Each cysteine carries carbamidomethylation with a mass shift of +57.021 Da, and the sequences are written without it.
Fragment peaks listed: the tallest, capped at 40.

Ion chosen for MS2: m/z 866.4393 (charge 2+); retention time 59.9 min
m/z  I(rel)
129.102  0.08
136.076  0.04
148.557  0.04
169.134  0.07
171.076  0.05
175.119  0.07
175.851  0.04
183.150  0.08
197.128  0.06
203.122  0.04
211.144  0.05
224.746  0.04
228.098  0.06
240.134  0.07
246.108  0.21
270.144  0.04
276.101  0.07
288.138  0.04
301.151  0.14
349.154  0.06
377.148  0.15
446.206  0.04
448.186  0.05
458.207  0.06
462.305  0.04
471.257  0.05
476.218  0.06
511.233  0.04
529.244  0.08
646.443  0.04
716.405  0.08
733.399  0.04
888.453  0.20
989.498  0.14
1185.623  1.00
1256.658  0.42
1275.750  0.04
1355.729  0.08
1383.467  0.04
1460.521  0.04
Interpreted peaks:
  169.134 PV-CO internal
  171.076 b2-H2O
  175.119 y1
  197.128 PV internal
  228.098 b3-H2O
  246.108 b3
  276.101 SGM internal
  288.138 GMV internal
  349.154 a4
  377.148 b4
  458.207 b5-H2O
  476.218 b5
  529.244 b6-H2O
  716.405 y6
  888.453 y8
  989.498 y9
  1185.623 y11
  1256.658 y12
  1355.729 y13
Potential peptides: {"TSGMVAPVTGDNNISIR": "firm, 99%"}
Modifications: none; Molecular formula: C71H122N22O26S; Explained intensity: 73%; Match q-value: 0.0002; Precursor neutral mass: 1730.864 Da

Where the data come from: Digestion was done with trypsin. Which instrument? Q Exactive.